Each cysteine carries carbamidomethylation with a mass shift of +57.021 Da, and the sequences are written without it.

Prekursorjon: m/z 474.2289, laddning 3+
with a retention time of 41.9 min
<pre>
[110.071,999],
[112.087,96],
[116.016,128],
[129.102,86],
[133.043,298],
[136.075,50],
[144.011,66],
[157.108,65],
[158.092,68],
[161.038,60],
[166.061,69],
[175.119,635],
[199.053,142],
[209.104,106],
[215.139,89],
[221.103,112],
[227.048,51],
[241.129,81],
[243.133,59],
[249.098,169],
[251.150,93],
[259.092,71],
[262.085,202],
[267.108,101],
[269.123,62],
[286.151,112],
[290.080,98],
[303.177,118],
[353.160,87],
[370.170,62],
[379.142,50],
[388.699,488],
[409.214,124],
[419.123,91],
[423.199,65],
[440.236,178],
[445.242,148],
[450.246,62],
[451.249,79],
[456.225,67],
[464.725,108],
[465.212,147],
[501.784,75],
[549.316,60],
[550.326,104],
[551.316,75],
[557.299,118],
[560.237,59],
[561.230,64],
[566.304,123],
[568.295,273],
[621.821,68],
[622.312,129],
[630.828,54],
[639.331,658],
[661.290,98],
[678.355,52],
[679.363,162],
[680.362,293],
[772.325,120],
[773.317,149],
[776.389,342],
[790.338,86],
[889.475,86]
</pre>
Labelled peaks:
ion	m/z
H immonium	110.071
R-NH3 immonium	112.087
a1	133.043
y1-H2O	157.108
y1-NH3	158.092
y1	175.119
internal HA	209.104
internal EL-CO	215.139
internal EL	243.133
internal LH	251.150
internal EE	259.092
a2	262.085
y2-NH3	286.151
b2	290.080
y2	303.177
y6 2+	388.699
b3	419.123
y3	440.236
y7 2+	445.242
internal LHAQ	450.246
y8 2+	501.784
y9-H2O 2+	557.299
y9 2+	566.304
y4	568.295
y10-H2O 2+	621.821
y5-NH3	622.312
y10 2+	630.828
y5	639.331
y6	776.389
y7	889.475
Rank 1: CEELLHAQHQR
Assignment confidence: 0.99
Close rivals: none found
Modifications: only the fixed ones; Molecular formula: C58H93N21O19S; Monoisotopic mass: 1419.6677 Da; Matched intensity: 65%; Bonds covered: 10 of 10; From protein: Coiled-coil domain-containing protein 91 (Ccdc91, Q9D8L5); Position in protein: 248-258; Measured neutral mass: 1419.665 Da

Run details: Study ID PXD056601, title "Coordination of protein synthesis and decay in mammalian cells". The biological source of the sample is Mus musculus. The study asks how changes in global protein synthesis rates alter protein degradation and dilution rates in mammalian cells. It combines live-cell imaging and modelling with label-free proteomics of mouse fibroblasts (NIH/3T3) and mouse embryonic stem cells (CGR8) treated with cycloheximide or DMSO vehicle. Digestion was done with trypsin. Fragmentation: HCD; instrument: Orbitrap Exploris 480.